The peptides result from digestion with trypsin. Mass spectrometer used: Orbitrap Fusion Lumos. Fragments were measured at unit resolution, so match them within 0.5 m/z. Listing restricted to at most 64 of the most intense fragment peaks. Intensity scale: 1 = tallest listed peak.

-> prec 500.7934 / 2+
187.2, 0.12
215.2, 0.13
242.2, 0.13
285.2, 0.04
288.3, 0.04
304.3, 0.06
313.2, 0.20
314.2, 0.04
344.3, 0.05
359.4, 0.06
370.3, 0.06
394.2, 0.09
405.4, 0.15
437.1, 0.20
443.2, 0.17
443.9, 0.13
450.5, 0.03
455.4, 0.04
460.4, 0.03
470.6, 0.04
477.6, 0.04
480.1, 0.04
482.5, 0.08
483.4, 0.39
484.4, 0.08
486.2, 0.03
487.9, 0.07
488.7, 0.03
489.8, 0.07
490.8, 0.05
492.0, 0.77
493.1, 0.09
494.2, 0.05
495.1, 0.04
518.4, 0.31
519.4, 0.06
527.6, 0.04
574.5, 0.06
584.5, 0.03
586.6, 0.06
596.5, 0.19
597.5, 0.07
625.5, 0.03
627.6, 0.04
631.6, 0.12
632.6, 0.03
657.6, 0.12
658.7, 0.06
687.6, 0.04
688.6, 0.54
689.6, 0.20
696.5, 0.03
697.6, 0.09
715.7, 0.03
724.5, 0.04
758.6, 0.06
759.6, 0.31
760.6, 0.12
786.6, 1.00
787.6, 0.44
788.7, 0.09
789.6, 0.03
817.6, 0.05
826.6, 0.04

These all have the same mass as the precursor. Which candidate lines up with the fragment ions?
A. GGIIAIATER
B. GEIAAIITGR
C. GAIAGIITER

It's C: GAIAGIITER. Matched b and y fragment ions: 6 for A, 2 for B and 15 for C.

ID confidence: 0.99
Peaks accounted for:
- prec-H2O²⁺, 492.0
- y(6), 688.6
- b(6), 483.4
- y(4), 518.4
- y(7), 759.6
- y(6) M+1, 689.6
- b(4), 313.2
- y(8)²⁺, 437.1
- b(7), 596.5
- y(3), 405.4
- b(3), 242.2
- y(7) M+1, 760.6
- y(5), 631.6
- b(8), 697.6
- b(6) M+1, 484.4
- b(7) M+1, 597.5
- y(4) M+1, 519.4
- b(5), 370.3
- y(2), 304.3
- b(9), 826.6
- a(6), 455.4
- a(4), 285.2
- y(5) M+1, 632.6